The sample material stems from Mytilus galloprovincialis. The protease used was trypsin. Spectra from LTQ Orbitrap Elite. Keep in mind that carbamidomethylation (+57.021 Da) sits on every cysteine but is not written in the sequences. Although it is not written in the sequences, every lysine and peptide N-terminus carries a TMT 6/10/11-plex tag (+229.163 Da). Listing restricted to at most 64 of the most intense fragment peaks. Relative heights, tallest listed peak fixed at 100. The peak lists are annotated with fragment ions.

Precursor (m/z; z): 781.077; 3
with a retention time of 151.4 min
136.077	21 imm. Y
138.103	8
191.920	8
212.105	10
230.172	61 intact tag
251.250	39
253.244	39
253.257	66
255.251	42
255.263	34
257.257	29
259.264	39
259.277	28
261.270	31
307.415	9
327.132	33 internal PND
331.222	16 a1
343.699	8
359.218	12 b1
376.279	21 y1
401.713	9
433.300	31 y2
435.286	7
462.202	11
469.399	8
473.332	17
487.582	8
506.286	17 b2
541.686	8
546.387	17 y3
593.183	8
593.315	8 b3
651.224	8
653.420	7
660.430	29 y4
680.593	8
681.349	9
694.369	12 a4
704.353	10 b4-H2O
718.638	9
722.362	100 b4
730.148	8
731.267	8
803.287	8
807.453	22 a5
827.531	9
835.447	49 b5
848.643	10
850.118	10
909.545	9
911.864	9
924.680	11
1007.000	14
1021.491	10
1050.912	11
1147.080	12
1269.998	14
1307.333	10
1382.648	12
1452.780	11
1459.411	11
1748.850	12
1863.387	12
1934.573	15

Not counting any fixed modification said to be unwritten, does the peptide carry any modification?
Negative.

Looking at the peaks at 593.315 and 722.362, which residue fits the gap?
A gap of 129.047 fits glutamate (E), residue mass 129.043.

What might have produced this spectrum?
EFSELPNDYEDLNLGK
Match confidence: 0.90

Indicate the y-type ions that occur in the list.
y1, y2, y3 and y4.

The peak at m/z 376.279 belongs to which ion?
m/z 376.279, ion y1, the last residue (K), charge 1+.

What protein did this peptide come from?
C2 domain-containing protein (MGAL_10B020793, A0A8B6DMF0), residues 502 to 517.

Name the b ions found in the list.
b1, b2, b3, b4 and b5.